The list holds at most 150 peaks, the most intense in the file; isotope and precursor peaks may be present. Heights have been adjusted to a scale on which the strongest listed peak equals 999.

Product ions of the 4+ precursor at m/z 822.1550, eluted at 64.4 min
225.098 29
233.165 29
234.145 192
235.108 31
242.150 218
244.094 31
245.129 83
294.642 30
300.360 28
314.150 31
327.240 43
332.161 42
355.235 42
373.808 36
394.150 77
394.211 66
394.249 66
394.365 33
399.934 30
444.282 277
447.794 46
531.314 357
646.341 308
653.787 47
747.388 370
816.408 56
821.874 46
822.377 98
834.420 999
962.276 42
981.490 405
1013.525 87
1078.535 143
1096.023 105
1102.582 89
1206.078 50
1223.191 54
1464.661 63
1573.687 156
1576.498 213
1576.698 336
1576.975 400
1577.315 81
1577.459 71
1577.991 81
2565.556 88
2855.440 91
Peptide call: AGLIDKETGQMLFTHSVYESPFSTDSPISK
Probability: 90%
Next best: none
PTMs: none
Molecular formula: C146H225N35O49S
Monoisotopic mass: 3284.5911 Da
Cleavages seen: 11 of 29
Measured neutral mass: 3284.591 Da
Interpreted peaks: int. HS = 225.098, y2 = 234.145, int. FS = 235.108, b3 = 242.150, int. PF = 245.129, int. SPF-H2O = 314.150, a4 = 327.240, int. SPF = 332.161, b4 = 355.235, y4 = 444.282, y5 = 531.314, y6 = 646.341, y7 = 747.388, y8-H2O = 816.408, y8 = 834.420, y9 = 981.490, b10 = 1013.525, y10 = 1078.535, b20-NH3^2 = 1096.023

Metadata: Species: Schistosoma mansoni. The peptides come from proteins digested with trypsin.